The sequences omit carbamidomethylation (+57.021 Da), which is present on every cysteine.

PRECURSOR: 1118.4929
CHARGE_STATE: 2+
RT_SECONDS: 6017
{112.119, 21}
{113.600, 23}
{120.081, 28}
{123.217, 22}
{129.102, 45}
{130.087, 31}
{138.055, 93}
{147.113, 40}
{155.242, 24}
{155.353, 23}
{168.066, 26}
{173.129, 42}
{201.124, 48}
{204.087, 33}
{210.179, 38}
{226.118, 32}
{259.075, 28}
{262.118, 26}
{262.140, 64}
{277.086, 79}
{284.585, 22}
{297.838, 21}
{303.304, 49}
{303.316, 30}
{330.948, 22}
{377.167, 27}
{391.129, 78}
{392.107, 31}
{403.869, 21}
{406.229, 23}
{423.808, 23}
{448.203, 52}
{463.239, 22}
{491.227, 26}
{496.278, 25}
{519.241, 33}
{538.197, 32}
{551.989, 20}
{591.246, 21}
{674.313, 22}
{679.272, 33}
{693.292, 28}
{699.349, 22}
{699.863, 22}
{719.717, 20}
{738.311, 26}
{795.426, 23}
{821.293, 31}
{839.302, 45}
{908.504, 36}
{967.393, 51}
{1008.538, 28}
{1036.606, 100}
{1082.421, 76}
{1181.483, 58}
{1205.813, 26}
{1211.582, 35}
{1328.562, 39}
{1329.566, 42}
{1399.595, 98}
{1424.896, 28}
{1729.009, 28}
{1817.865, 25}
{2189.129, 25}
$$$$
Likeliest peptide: TVM[Oxidation]ENFVAFVDKCCAADDK, near certain, 99%
PTMs: oxidation on M3
Calculated mass: 2234.9646 Da
From protein: Albumin (ALB, P02769)
Residues: 569-587
Species: Bos taurus
Precursor neutral mass: 2234.971 Da
Stretches of unproven order: T1-V2, M3-N5
Fragment ions: 1399.595 [y(12)], 391.129 [internal M[Oxidation]EN], 1082.421 [y(9)], 262.140 [y(2)], 1181.483 [y(10)], 448.203 [y(4)], 967.393 [y(8)], 201.124 [b(2)], 129.102 [y(1)-H2O], 839.302 [y(7)], 173.129 [a(2)], 1329.566 [y(11) isotope], 147.113 [y(1)], 1328.562 [y(11)], 679.272 [y(6)], 519.241 [y(5)], 538.197 [internal M[Oxidation]ENF], 130.087 [y(1)-NH3], 392.107 [internal CCA], 821.293 [y(7)-H2O], 120.081 [imm(F)], 377.167 [y(3)], 738.311 [b(6)], 674.313 [b(6)-CH4SO], 699.349 [b(12)++], 591.246 [b(5)]

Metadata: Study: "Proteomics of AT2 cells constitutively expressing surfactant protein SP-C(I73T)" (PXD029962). Source organism: Mus musculus. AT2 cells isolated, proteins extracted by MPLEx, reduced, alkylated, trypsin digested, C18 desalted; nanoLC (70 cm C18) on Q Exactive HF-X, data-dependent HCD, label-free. The sample: strain: C57BL/6J; material: isolated lung alveolar type 2 cells; genotype: Sftpc I73T knock-in with Emc3 deletion in AT2 cells (I73T/CreERT;Emc3 flox/flox). Protease: trypsin. Fragmentation mode: HCD.